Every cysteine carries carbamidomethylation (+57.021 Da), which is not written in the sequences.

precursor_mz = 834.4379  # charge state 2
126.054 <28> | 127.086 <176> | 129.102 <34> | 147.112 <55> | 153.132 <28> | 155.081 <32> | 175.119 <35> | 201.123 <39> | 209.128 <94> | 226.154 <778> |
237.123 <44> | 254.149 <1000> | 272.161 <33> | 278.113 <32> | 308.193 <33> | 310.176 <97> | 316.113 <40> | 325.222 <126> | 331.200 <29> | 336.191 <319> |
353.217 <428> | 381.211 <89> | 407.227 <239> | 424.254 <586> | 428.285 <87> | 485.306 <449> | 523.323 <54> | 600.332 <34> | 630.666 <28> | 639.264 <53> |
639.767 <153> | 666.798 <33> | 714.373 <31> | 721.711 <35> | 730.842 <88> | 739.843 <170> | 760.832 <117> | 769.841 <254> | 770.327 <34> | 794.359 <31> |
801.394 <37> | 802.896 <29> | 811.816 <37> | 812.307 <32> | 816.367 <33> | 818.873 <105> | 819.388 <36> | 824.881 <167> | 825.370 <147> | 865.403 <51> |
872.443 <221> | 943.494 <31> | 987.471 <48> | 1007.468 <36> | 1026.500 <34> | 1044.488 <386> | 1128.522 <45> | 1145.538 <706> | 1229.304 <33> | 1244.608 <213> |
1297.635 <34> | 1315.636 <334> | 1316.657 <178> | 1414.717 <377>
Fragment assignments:
254.149 → b2
226.154 → a2
1145.538 → y12
424.254 → b4
485.306 → y5
353.217 → b3
1044.488 → y11
1414.717 → y15
1315.636 → y14
336.191 → b3-NH3
407.227 → b4-NH3
872.443 → y9
1244.608 → y13
127.086 → a1
325.222 → a3
428.285 → y4
147.112 → y1
523.323 → b5
987.471 → y10
1128.522 → y12-NH3
237.123 → b2-NH3
201.123 → internal VT
600.332 → y6
129.102 → y1-H2O
1297.635 → y14-H2O
272.161 → internal AVT
155.081 → b1
714.373 → y7
Putative IDs:
1. [Delta:H(2)C(2)]-QVVAVTGDGTNDGPALK (prob. 90%)
Share of listed intensity explained: 74% | Bond coverage: 13 of 16 | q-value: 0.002 | Precursor neutral mass: 1666.861 Da | Order taken from the database: G9-T10, P14-L16

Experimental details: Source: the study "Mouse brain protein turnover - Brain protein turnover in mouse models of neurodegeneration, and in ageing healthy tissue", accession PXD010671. Source organism: Mus musculus. The study combines metabolic labelling of live mice with heavy lysine (K6) and proteomic profiling to measure protein turnover and abundance in brain and spinal cord. Mouse models of neurodegeneration (TgCRND8, App NL-F knockin, SOD1-G93A) at presymptomatic and symptomatic ages are compared with age-matched wild-type mice, and ageing wild-type mice are also compared. The sample: medium: heavy lysine (13C6-lysine) diet. Digestion of the proteins employed trypsin. Fragmentation by HCD; spectra measured on Q Exactive.